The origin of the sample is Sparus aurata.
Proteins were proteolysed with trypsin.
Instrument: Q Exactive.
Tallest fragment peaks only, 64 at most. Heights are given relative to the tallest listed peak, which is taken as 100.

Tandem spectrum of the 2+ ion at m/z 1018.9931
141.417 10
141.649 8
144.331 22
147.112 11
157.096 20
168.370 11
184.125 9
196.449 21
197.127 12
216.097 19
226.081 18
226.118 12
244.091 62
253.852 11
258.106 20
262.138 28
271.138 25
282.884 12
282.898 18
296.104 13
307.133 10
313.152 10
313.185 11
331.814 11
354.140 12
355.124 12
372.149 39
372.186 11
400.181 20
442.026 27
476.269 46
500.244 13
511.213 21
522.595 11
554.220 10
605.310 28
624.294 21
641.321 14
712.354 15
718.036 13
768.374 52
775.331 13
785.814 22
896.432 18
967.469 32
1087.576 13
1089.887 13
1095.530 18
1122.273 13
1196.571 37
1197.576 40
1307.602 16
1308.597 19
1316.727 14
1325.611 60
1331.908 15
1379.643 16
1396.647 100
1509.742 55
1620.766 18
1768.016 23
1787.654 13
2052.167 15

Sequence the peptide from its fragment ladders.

The precursor's neutral mass is 2035.972 Da, given m/z 1018.9931 and charge 2+.

Starting from water plus a proton (19.018), the y series reads from the C-terminus:
y1 147.112: +128.094 = K
y2 262.138: +115.026 = D
y4 476.269: +214.131 = a gap consistent with L/I + T
y5 605.310: +129.041 = E
y6 768.374: +163.064 = Y
y7 896.432: +128.058 = Q
y8 967.469: +71.037 = A
y9 1095.530: +128.061 = Q
y10 1196.571: +101.041 = T
y11 1325.611: +129.040 = E
y12 1396.647: +71.036 = A
y13 1509.742: +113.095 = L/I
MH+ minus the last y ion: 527.24 = a stretch that the mass alone does not identify

In the b series, reading runs from the N-terminus and begins at a proton (1.007):
b 157.096: +156.089 = a gap consistent with R, or G + V
b 271.138: +114.042 = N
b 400.181: +129.043 = E
b 641.321: +241.140 = a gap consistent with L/I + Q
b 712.354: +71.033 = A

b 400.181 plus y 1509.742 differs from the neutral mass plus two protons by 128.06 = Q

Result: [156.089]NEQLAETQAQYE[214.131]DK, incomplete where a mass is shown. I and L are not distinguished.

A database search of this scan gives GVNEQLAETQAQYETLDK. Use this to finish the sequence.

156.089 Da is GV, whose residues add up to 156.090.
214.131 Da is TL, whose residues add up to 214.132.
Whole peptide: calculated 2035.970 Da, measured 2035.972.

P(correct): 99%
Fragment annotation: 147.112 is y1 +K, 262.138 is y2 +D, 476.269 is y4 +TL, 605.310 is y5 +E, 768.374 is y6 +Y, 896.432 is y7 +Q, 967.469 is y8 +A, 1095.530 is y9 +Q, 1196.571 is y10 +T, 1325.611 is y11 +E, 1396.647 is y12 +A, 1509.742 is y13 +L, 157.096 is b2 +GV, 271.138 is b3 +N, 400.181 is b4 +E, 641.321 is b6 +QL, 712.354 is b7 +A, 1307.602 is y11-H2O, 1308.597 is y11-NH3, 1620.766 is y14-NH3, 511.213 is b5-NH3, 624.294 is b6-NH3, 372.186 is a4, 216.097 is internal-NE-CO, 226.081 is internal-NE-H2O, 244.091 is internal-NE, 258.106 is internal-EQ, 313.185 is internal-QLA, 354.140 is internal-NEQ-H2O, 372.149 is internal-NEQ, 1197.576 is y10 13C